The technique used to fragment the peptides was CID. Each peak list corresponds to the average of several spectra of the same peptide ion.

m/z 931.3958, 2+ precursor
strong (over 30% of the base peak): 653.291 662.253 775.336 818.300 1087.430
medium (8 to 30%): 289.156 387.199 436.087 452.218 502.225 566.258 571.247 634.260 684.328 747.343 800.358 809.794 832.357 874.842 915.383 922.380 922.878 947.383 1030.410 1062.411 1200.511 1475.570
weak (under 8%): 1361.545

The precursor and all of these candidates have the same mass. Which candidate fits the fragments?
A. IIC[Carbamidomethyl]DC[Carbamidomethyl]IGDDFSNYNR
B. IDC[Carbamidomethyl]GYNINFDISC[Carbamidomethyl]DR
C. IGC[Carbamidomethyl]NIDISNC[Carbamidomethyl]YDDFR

Candidate A. Matching the b and y ions to the spectrum gives 19 for A, 1 for B and 1 for C.

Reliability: confident, 99%
Fragment assignments: {"289.156": "y2", "387.199": "b3", "436.087": "int(C[Carbamidomethyl]DC[Carbamidomethyl])", "452.218": "y3", "502.225": "b4", "566.258": "y4", "634.260": "a5", "653.291": "y5", "662.253": "b5", "747.343": "a6", "775.336": "b6", "800.358": "y6", "809.794": "y13-NH3(2+)", "818.300": "y13(2+)", "832.357": "b7", "874.842": "y14(2+)", "915.383": "y7", "922.380": "prec-H2O(2+)", "922.878": "prec-NH3(2+)", "947.383": "b8", "1030.410": "y8", "1062.411": "b9", "1087.430": "y9", "1200.511": "y10", "1475.570": "y12"}